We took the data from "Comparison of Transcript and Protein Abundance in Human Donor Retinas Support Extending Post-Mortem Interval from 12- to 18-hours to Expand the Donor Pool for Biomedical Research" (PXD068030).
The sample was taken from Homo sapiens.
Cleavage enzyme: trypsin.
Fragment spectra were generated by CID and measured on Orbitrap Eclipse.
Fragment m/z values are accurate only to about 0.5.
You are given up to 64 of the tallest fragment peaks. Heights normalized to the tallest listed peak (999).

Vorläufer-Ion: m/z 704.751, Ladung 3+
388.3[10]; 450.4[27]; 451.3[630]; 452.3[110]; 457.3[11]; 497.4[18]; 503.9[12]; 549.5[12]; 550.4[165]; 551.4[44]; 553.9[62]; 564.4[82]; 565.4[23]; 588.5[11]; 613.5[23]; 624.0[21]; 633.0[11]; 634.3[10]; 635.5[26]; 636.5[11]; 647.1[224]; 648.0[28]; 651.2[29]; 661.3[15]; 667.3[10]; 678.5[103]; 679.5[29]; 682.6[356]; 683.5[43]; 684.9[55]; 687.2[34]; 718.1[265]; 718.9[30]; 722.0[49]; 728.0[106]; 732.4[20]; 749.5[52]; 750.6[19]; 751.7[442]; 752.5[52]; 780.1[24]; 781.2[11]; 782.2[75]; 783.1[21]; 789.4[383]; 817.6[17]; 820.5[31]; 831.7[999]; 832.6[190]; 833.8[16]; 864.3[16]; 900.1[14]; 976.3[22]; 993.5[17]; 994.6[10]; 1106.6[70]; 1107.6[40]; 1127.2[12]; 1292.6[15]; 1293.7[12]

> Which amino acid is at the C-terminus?
It is lysine (K).

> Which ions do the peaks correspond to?
y1 = 451.3, y2 = 550.4, y3 = 678.5, y4 = 749.5, y5 = 820.5, b6 = 993.5, b7 = 1106.6, b7^2 = 553.9, b8^2 = 647.1, b9^2 = 682.6, b10^2 = 718.1, b11^2 = 782.2, b12^2 = 831.7, y1+i = 452.3, y2+i = 551.4, y3+i = 679.5, y4+i = 750.6, b6+i = 994.6, b7+i = 1107.6

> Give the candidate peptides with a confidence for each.
[+304.2071]-LGLFEELWAAQVK[+304.2071] (confidence 0.99)